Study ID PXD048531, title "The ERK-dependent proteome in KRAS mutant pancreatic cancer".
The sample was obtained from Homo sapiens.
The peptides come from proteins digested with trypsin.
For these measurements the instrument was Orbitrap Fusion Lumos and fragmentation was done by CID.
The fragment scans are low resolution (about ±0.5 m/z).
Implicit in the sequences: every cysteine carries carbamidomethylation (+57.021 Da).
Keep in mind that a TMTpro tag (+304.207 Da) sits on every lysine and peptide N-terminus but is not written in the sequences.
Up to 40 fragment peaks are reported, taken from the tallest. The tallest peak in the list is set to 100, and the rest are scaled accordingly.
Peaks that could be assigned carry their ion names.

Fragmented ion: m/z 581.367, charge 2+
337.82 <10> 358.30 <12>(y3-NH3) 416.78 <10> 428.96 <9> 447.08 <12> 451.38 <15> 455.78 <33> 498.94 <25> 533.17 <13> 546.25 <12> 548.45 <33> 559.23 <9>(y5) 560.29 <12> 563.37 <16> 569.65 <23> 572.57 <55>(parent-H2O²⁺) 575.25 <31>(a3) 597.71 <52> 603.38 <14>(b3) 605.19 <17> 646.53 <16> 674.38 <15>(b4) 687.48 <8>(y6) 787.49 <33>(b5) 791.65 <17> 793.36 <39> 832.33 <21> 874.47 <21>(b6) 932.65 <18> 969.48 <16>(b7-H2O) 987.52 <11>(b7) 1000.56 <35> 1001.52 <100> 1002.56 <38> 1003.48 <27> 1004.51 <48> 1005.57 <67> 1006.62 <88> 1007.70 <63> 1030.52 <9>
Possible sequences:
1. GLQALSLR 0.99
Elemental formula: C45[13C]7H93N13[15N]2O14
Theoretical neutral mass: 1160.7202 Da
Cleavages seen: 6 of 7
From protein: E3 ubiquitin-protein ligase RNF213 (RNF213, Q63HN8)
Neutral mass: 1160.719 Da